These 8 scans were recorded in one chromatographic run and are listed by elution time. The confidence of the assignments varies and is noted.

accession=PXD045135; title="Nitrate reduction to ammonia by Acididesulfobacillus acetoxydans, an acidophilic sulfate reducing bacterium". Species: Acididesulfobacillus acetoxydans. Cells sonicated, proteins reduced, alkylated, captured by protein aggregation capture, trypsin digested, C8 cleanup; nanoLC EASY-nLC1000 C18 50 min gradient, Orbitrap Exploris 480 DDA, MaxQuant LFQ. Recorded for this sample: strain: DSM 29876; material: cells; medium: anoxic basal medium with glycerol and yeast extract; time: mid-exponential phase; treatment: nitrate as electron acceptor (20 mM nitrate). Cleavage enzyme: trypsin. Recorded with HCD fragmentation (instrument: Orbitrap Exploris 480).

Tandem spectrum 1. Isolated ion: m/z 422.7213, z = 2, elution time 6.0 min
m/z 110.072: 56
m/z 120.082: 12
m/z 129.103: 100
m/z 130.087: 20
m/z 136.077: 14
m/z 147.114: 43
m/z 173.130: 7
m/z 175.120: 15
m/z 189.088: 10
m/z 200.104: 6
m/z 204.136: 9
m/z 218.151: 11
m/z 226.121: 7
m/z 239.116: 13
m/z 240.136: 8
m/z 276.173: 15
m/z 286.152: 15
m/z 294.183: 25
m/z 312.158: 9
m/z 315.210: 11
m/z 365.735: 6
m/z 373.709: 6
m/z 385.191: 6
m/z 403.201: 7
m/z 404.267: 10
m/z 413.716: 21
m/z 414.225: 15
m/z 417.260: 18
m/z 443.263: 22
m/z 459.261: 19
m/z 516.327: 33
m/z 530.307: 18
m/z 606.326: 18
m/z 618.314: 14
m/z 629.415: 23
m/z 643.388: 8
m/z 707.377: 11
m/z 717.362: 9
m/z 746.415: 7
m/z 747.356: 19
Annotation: 110.072 immonium H; 120.082 immonium F; 129.103 y1-H2O; 130.087 y1-NH3; 147.114 y1; 204.136 y2; 239.116 b2; 312.158 b6-H2O 2+; 403.201 internal-FPSA; 413.716 p-H2O 2+; 459.261 y5; 606.326 y6; 707.377 y7
Peptide: HTFPSAGK
Estimated confidence: near certain
Monoisotopic mass: 843.4239 Da | Matched intensity: 49% | Cleavages seen: 5 of 7 | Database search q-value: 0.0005

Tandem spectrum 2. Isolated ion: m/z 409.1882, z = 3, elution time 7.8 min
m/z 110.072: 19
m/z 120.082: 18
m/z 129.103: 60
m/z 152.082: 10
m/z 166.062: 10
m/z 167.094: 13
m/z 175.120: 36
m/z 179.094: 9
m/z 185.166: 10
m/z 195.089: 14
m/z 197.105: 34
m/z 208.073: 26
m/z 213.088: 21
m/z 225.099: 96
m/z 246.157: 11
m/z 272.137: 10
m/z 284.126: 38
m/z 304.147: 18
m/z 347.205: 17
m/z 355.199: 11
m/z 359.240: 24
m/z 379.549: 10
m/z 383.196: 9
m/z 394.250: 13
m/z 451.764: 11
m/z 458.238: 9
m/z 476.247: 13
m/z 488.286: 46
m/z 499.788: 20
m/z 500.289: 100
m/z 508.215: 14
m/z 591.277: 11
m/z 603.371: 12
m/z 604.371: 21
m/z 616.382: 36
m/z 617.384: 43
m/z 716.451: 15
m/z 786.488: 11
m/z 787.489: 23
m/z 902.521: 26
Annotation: 120.082 immonium F; 175.120 y1; 246.157 y2; 347.205 y3; 458.238 y4-H2O; 476.247 y4; 591.277 y5
Peptide: SDREFDETAR
Estimated confidence: very likely
Monoisotopic mass: 1224.5371 Da | Matched intensity: 12% | Cleavages seen: 5 of 9 | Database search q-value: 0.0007
Probably co-isolated: SHPDAVKEALR, 3+, precursor 408.23. Ions: 225.099 b2; 359.240 y3; 488.286 y4; 508.215 b5; 616.382 y5; 786.488 y7

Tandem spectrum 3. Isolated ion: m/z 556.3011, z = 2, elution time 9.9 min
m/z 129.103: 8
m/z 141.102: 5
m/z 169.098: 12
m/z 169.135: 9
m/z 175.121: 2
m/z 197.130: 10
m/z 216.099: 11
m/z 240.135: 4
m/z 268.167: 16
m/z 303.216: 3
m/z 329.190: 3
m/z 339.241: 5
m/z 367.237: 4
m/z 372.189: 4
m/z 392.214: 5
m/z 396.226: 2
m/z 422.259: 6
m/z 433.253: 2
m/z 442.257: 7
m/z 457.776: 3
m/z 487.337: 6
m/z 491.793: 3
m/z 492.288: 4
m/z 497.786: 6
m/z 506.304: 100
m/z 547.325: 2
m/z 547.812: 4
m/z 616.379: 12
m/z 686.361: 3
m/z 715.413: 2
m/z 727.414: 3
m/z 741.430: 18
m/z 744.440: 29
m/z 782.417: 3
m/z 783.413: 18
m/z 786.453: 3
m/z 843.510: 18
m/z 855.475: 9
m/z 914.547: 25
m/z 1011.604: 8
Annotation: 175.121 y1; 216.099 b2; 329.190 y3; 392.214 y8 2+; 686.361 y7; 783.413 b8
Peptide: TNLPSAAQPGR
Estimated confidence: very likely
Monoisotopic mass: 1110.5782 Da | Matched intensity: 10% | Cleavages seen: 5 of 10 | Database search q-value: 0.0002
Probably co-isolated: VPAVQEAIRK, 2+, precursor 555.84. Ions: 197.130 b2; 268.167 b3; 303.216 y2; 367.237 b4; 487.337 y4; 616.379 y5; 744.440 y6; 843.510 y7; 914.547 y8; 1011.604 y9

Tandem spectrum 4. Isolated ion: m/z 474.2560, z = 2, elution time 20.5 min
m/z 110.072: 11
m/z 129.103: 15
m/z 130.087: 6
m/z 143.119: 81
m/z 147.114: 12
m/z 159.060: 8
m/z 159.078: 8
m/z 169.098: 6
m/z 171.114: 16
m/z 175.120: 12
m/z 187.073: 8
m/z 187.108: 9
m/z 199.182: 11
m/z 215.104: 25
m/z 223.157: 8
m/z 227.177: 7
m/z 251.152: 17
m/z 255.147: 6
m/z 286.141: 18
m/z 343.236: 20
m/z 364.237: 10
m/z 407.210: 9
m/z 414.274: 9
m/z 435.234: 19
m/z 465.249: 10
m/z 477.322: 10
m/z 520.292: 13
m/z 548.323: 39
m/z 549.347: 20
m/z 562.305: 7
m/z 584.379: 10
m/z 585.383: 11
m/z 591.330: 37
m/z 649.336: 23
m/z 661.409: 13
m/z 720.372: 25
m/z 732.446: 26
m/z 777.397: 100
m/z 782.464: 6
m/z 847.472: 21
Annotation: 143.119 a2; 159.078 internal-GE-CO; 171.114 b2; 175.120 y1; 187.073 internal-GE; 407.210 y3; 465.249 p-H2O 2+; 520.292 y4; 591.330 y5; 720.372 y6; 777.397 y7
Peptide: GIGEALTMR
Estimated confidence: near certain
Monoisotopic mass: 946.4906 Da | Matched intensity: 44% | Cleavages seen: 6 of 8 | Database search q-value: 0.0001
Probably co-isolated: HLIIAAGGTGLAPVK, 3+, precursor 473.29. Ions: 147.114 y1; 251.152 b2; 343.236 y3; 364.237 b3; 414.274 y4; 477.322 b4; 584.379 y6

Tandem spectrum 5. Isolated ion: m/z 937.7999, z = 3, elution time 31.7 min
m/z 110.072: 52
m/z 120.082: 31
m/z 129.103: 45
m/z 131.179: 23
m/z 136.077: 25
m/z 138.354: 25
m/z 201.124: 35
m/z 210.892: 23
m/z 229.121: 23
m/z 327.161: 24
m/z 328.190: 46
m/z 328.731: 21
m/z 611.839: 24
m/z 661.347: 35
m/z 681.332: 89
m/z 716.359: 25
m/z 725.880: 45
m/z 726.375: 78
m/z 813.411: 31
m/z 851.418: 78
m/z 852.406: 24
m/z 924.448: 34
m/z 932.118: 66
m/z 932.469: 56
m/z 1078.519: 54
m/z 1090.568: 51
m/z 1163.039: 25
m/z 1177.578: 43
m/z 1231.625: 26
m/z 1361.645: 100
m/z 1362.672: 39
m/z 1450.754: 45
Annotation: 110.072 immonium H; 201.124 a2; 229.121 b2; 328.190 b3; 661.347 b11 2+; 681.332 y13 2+; 716.359 b6; 725.880 b12 2+; 726.375 b12 2+ isotope; 851.418 y8; 924.448 b16 2+; 932.118 p-NH3 3+; 1078.519 y10; 1361.645 y13; 1450.754 b12
Peptide: IDVMKELQHLNEPGENISNMTVSGR
Estimated confidence: very likely
Monoisotopic mass: 2810.3691 Da | Matched intensity: 60% | Cleavages seen: 8 of 24 | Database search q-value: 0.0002

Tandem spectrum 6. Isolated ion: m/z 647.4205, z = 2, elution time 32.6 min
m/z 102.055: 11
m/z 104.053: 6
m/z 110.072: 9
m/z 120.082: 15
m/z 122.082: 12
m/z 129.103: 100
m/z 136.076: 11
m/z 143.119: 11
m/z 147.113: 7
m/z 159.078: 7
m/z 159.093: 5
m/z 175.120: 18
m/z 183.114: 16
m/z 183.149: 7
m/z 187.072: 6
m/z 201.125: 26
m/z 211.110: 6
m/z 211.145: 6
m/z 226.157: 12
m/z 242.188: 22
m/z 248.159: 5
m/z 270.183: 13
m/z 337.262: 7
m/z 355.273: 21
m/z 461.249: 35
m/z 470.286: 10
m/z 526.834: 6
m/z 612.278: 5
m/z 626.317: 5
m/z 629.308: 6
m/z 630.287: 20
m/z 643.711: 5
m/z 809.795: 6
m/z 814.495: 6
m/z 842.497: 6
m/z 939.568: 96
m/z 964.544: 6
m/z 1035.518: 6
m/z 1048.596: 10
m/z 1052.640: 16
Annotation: 102.055 immonium E; 175.120 y1; 242.188 b2; 337.262 b3-H2O; 355.273 b3; 470.286 y9 2+; 526.834 y10 2+; 939.568 y9; 1052.640 y10
Peptide: LKIPLEALAGIR
Estimated confidence: very likely
Monoisotopic mass: 1292.8180 Da | Matched intensity: 34% | Cleavages seen: 3 of 11 | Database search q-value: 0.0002

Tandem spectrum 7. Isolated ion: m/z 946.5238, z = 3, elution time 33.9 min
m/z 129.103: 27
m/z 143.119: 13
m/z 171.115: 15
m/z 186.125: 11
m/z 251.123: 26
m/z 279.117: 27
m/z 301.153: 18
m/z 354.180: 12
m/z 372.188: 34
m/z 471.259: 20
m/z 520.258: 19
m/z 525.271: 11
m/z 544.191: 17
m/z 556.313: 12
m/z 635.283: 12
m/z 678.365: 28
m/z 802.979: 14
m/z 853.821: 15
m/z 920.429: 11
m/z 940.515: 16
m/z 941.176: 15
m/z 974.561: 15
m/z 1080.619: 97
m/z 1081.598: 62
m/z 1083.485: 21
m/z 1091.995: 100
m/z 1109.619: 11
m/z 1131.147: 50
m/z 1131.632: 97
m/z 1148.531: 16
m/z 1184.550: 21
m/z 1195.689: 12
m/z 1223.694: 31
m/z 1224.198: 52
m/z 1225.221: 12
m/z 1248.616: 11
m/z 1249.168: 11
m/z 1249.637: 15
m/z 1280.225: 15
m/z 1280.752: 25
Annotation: 251.123 a2; 279.117 b2; 678.365 b6; 802.979 y15 2+; 853.821 y24 3+; 940.515 p-H2O 3+; 974.561 y18 2+; 1080.619 y20 2+; 1131.147 y21 2+; 1223.694 y23 2+; 1224.198 y23 2+ isotope; 1280.225 y24 2+
Peptide: MFLGKTPDLTEVRPELVVLSPGVSPR
Estimated confidence: toss-up
Probably co-isolated: AVSNVAIPSEDDVEYAKEWVDMNQK, 3+, precursor 946.46. Ions: 171.115 b2; 372.188 b4; 471.259 b5; 520.258 y4; 635.283 y5; 920.429 y7; 1248.616 y10

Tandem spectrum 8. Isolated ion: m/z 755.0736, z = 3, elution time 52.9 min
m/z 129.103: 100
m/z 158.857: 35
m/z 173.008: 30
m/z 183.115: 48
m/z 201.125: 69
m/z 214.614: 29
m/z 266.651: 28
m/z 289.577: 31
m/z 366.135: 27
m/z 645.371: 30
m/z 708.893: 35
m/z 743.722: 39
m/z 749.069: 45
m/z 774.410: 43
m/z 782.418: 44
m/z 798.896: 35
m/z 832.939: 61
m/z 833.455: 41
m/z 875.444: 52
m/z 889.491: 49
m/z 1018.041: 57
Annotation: 129.103 y1-H2O; 201.125 a2; 708.893 y14 2+; 749.069 p-H2O 3+; 774.410 y8; 782.418 y15 2+; 832.939 y16 2+; 875.444 y9; 889.491 y17 2+; 1018.041 y19 2+
Peptide: EVEQITFKVEGKTEGELGAAK
Estimated confidence: very likely
Monoisotopic mass: 2262.1743 Da | Matched intensity: 60% | Cleavages seen: 7 of 20 | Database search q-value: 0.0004